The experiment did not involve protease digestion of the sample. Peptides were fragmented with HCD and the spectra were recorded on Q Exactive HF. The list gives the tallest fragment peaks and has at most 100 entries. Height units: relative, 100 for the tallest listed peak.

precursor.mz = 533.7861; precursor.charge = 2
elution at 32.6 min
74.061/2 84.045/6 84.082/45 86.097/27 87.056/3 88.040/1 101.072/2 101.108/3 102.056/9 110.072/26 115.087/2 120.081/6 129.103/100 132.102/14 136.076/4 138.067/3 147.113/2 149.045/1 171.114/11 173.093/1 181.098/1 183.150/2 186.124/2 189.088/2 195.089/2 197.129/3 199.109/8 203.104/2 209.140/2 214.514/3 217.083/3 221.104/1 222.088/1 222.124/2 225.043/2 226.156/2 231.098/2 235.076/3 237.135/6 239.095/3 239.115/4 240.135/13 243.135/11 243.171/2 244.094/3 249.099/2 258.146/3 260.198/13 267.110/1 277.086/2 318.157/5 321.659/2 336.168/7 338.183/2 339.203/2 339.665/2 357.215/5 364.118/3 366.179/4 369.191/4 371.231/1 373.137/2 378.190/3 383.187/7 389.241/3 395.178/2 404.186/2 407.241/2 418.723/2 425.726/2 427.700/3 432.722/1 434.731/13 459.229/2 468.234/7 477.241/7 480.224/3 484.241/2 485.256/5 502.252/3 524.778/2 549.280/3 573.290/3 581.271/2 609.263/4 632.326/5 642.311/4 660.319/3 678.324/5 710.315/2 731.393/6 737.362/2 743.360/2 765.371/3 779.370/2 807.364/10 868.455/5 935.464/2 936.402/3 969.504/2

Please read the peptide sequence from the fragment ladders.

The precursor is at m/z 533.7861, its charge is 2+, and its neutral mass is 1065.558 Da.

y ladder as read from the C-terminus, with water plus a proton (19.018) as the base:
y1 132.102: +113.084 = L/I
y2 260.198: +128.096 = K
y3 389.241: +129.043 = E
y5 632.326: +243.085 = a mass that would fit D + Q, or E + N, or G + W
y6 731.393: +99.067 = V
y7 868.455: +137.062 = H
y8 969.504: +101.049 = T
Last y -> MH+ (whole peptide): 97.06 = P

b ladder as read from the N-terminus, with a proton (1.007) as the base:
b2 199.109: +198.102 = a mass that would fit P + T
b3 336.168: +137.059 = H
b5 549.280: +213.112 = a mass that would fit G + R, or N + V
b6 678.324: +129.044 = E
b7 807.364: +129.040 = E
b8 935.464: +128.100 = K
MH+ - H2O - last b ion: 113.09 = L/I

Joining the ladders at b 549.280 and y 632.326: 114.03 = N

For the matched peptide, PTHVNEEKL, the calculated mass is 1065.545 Da. Telling L from I takes more than these masses.

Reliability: high, 90%
Fragment assignments:
74.061: imm(T)
84.045: imm(E-H2O)
84.082: imm(K-NH3)
86.097: imm(L/I)
87.056: imm(N)
101.108: imm(K)
102.056: imm(E)
110.072: imm(H)
132.102: y1
171.114: a2
181.098: b2-H2O
199.109: b2
243.171: y2-NH3
260.198: y2
318.157: b3-H2O
336.168: b3
338.183: internal THV
339.665: b6^2
371.231: y3-H2O
373.137: internal NEE
389.241: y3
395.178: b7-H2O^2
404.186: b7^2
425.726: y7-H2O^2
434.731: y7^2
459.229: b8-H2O^2
468.234: b8^2
480.224: internal HVNE
485.256: y8^2
524.778: parent-H2O^2
549.280: b5
632.326: y5
660.319: b6-H2O
678.324: b6
731.393: y6
779.370: a7
807.364: b7
868.455: y7
935.464: b8
969.504: y8